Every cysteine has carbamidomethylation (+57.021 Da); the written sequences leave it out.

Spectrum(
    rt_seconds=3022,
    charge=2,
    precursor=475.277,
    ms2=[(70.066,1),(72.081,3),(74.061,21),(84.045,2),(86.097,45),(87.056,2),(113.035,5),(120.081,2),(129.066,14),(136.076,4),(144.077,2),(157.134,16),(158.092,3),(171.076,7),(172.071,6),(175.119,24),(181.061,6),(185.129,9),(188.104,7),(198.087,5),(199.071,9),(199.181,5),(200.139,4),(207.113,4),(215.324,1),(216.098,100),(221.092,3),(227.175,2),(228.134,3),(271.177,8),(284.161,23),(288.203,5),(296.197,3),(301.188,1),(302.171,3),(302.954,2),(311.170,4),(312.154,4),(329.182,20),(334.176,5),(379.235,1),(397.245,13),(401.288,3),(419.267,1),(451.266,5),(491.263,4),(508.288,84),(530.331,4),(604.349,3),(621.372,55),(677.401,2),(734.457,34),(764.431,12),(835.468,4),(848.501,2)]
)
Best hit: TNLLGYLR (0.99)
PTMs: none
Chemical formula: C43H72N12O12
Calculated monoisotopic mass: 948.5393 Da
Backbone bonds with an ion: 7 of 7
Taxon: Frankia alni
Peak labels: 74.061 -> a1, 86.097 -> imm L/I, 87.056 -> imm N, 136.076 -> imm Y, 158.092 -> y1-NH3, 175.119 -> y1, 188.104 -> a2, 198.087 -> b2-H2O, 199.071 -> b2-NH3, 199.181 -> internal LL-CO, 200.139 -> internal NL-CO, 216.098 -> b2, 221.092 -> internal GY, 227.175 -> internal LL, 228.134 -> internal NL, 271.177 -> y2-NH3, 288.203 -> y2, 301.188 -> a3, 311.170 -> b3-H2O, 312.154 -> b3-NH3, 329.182 -> b3, 334.176 -> internal LGY, 451.266 -> y3, 491.263 -> y4-NH3, 508.288 -> y4, 604.349 -> y5-NH3, 621.372 -> y5, 734.457 -> y6, 848.501 -> y7

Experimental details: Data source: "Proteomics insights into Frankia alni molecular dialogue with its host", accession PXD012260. Sample organism: Frankia alni ACN14a. The sample: strain: ACN14a. Enzyme used for proteolysis: trypsin. Source instrument: Q Exactive.